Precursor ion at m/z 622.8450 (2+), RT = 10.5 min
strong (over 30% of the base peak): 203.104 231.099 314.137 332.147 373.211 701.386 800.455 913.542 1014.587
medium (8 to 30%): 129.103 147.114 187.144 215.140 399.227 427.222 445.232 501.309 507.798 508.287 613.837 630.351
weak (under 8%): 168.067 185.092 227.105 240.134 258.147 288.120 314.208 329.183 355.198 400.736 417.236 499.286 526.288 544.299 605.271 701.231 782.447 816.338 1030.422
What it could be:
1. TETLVAEKPEK (prob. 99%)
Molecular formula: C54H93N13O20 | Theoretical neutral mass: 1243.6660 Da | Error: +7.6 ppm | Explained intensity: 91% | Bonds covered: 8 of 10 | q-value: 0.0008
Interpreted peaks:
129.103	y1-H2O
147.114	y1
187.144	internal-TL-CO
203.104	a2
215.140	internal-TL
227.105	internal-PE
231.099	b2
258.147	y2-H2O
314.137	b3-H2O
314.208	internal-TLV
329.183	internal-AEK
332.147	b3
355.198	y3-H2O
373.211	y3
400.736	y7^2+
417.236	a4
427.222	b4-H2O
445.232	b4
499.286	y9-NH3^2+
501.309	y4
507.798	y9^2+
526.288	b5-H2O
544.299	b5
613.837	precursor-H2O^2+
630.351	y5
701.386	y6
782.447	y7-H2O
800.455	y7
913.542	y8
1014.587	y9

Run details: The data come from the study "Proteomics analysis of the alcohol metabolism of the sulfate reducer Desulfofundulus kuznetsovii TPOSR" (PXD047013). Species sampled: Desulfofundulus sp. TPOSR. The sample: strain: TPOSR (DSM 110707); genome: GCF_011393055.1; material: cells; treatment: methanol (20 mM) as electron donor; time: mid-exponential phase. The proteins had been digested by trypsin. The fragmentation method was HCD, and the measurements were made on Orbitrap Exploris 480.